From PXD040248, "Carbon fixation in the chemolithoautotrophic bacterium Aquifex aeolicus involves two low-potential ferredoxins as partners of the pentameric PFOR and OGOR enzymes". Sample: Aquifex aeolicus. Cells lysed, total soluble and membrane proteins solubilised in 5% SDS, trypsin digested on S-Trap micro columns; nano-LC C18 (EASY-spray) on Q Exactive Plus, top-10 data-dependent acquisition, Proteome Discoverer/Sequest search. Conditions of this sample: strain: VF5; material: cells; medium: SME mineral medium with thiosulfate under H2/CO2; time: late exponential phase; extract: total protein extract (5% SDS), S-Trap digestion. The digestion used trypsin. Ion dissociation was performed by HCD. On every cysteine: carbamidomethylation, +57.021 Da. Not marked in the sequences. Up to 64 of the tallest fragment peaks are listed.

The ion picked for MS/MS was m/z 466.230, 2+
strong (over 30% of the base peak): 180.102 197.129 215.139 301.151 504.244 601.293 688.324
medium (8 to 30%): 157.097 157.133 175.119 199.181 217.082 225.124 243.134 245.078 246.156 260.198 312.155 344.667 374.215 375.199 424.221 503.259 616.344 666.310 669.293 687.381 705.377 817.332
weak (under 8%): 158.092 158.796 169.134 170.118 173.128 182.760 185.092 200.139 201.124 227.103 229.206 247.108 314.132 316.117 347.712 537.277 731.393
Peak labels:
m/z 175.12: y1
m/z 246.16: y2
m/z 374.22: y4
m/z 503.26: y5
m/z 616.34: y6
m/z 687.38: y7
m/z 245.08: b2
m/z 316.12: b3
m/z 158.09: y1-NH3
m/z 217.08: a2
ID: DEAIEAGAR (90%)
Molecular formula: C37H62N12O16 | Explained intensity: 19% | Bond coverage: 6 of 8 | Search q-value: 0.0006 | Taxon: Aquifex aeolicus | Precursor neutral mass: 930.445 Da
Probably mixed in: EISPEEAR, 2+, precursor 465.73. Ions: b2 243.13, y3 375.20, y4 504.24, y5 601.29, y6 688.32